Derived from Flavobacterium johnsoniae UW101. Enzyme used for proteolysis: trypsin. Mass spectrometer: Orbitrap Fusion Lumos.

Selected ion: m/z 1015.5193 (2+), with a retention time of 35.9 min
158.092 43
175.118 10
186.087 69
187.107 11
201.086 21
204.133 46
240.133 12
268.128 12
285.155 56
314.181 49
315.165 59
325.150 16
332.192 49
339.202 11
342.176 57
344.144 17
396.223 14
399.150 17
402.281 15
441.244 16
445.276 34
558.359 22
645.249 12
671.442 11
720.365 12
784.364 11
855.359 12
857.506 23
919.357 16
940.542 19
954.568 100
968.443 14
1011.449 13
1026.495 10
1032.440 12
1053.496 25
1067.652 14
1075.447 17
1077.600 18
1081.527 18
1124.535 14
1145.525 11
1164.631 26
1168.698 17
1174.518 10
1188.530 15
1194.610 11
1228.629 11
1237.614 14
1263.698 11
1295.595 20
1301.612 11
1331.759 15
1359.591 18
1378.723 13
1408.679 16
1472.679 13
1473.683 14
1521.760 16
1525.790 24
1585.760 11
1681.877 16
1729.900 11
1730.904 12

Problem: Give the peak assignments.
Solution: a2+ (158.092); b2+ (186.087); y2-NH3+ (187.107); y2+ (204.133); b3-NH3+ (268.128); b3+ (285.155); y3-H2O+ (314.181); y3-NH3+ (315.165); b4-NH3+ (325.150); y3+ (332.192); b4+ (342.176); b5+ (441.244); y4+ (445.276); y5+ (558.359); y6+ (671.442); y8+ (857.506); y9-CH4SO+ (940.542); b10+ (1026.495); y10-CH4SO+ (1077.600); y11-CH4SO+ (1164.631); y11+ (1228.629); y12-CH4SO+ (1263.698); b13-CH4SO+ (1295.595); b13+ (1359.591); y13-CH4SO+ (1378.723); b14-CH4SO+ (1408.679); b14+ (1472.679); b14+ isotope (1473.683); b15-CH4SO+ (1521.760); y14-CH4SO+ (1525.790); b15+ (1585.760); y16-CH4SO+ (1681.877)

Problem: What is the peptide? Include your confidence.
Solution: {"NAVGVFDVSHM(+15.99)GEILIQGK": 0.99}

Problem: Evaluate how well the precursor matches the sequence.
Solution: The mass error is -3.1 ppm, as the calculated m/z is 1015.5224.

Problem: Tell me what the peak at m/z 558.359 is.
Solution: The peak at m/z 558.359 is the ion y5+, which here means the last 5 residues (LIQGK), charge 1+.

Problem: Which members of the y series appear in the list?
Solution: y2, y3, y4, y5, y6, y8 and y11.

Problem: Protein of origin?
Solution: Aminomethyltransferase (gcvT, A5FBH2), residues 48 to 66.